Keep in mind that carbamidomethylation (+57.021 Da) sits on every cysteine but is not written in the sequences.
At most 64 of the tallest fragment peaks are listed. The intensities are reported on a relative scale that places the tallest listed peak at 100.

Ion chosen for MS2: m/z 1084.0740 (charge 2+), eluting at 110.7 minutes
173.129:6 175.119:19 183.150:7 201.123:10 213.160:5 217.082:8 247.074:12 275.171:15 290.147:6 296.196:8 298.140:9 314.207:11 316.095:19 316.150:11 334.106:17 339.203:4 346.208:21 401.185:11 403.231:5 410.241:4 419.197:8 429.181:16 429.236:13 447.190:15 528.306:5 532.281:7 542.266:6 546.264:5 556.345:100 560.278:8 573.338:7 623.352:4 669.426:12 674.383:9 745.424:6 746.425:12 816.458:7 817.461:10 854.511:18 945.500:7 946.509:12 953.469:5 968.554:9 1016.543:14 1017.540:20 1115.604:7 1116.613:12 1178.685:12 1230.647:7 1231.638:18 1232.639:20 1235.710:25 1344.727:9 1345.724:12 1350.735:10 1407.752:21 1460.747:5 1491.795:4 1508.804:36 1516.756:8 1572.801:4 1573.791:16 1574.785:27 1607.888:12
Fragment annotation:
* 275.171 = y3
* 346.208 = y4
* 556.345 = y6
* 669.426 = y7
* 854.511 = y9
* 968.554 = y10
* 1178.685 = y12
* 1235.710 = y13
* 1350.735 = y14
* 1407.752 = y15
* 1508.804 = y16
* 247.074 = b2
* 334.106 = b3
* 447.190 = b4
* 560.278 = b5
* 201.123 = y2-NH3
* 316.095 = b3-H2O
* 429.181 = b4-H2O
* 542.266 = b5-H2O
* 419.197 = a4
* 532.281 = a5
* 213.160 = internal-LV
* 296.196 = internal-SIL-H2O
* 298.140 = internal-DSI-H2O
* 314.207 = internal-SIL
* 316.150 = internal-DSI
* 339.203 = internal-QIP
* 410.241 = internal-PIAGA
* 429.236 = internal-DSIL
* 623.352 = internal-PLNGQI
Match: MDSILVTGN[Deamidated]GPLNGQIPIAGAK 0.99
Elemental formula: C94H159N25O31S
Calculated mass: 2166.1355 Da
Precursor error: -0.9 ppm
Matched intensity: 58%
Backbone bonds with an ion: 15 of 21
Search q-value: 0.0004
Protein match: UDP-N-acetylglucosamine 1-carboxyvinyltransferase (murA, Q5LL90)
Protein's organism: Ruegeria pomeroyi
Precursor neutral mass: 2166.133 Da
Residues whose order the peaks leave open: M1-D2, P11-L12, G14-Q15, P17-I18, G20-K22

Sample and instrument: The study's record names Alteromonas macleodii and Ruegeria pomeroyi DSS-3. Cleavage enzyme: trypsin. Run on Orbitrap Fusion.